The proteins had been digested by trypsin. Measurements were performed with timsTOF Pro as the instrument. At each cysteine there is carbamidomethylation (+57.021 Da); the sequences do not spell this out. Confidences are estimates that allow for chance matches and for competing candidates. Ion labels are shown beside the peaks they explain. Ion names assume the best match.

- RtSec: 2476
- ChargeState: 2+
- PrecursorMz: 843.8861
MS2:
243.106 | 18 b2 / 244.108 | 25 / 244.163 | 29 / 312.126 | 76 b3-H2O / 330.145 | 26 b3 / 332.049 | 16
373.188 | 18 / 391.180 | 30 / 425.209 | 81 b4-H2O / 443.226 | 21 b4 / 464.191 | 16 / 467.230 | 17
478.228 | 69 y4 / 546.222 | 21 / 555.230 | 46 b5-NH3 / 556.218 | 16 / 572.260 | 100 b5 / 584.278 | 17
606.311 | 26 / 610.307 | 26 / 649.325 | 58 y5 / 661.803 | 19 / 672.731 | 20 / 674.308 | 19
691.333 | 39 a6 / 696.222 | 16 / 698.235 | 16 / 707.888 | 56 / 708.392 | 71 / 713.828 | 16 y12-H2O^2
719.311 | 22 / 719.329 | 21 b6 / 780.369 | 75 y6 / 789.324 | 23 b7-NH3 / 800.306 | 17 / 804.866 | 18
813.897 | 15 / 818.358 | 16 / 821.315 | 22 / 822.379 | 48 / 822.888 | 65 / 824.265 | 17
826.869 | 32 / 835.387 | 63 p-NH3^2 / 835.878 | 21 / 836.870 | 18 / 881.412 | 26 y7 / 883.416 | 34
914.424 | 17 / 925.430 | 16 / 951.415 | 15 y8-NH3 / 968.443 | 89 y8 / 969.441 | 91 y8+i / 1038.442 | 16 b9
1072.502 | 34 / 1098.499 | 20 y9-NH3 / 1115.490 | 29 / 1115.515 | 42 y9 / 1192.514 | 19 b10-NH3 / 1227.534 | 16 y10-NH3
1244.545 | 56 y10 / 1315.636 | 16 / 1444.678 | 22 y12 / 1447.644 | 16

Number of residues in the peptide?
A total of 14 residues.

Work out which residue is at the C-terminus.
The residue is lysine (K).

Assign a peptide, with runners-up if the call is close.
1. NQSLEFSTMK(carb)AEMK - fairly high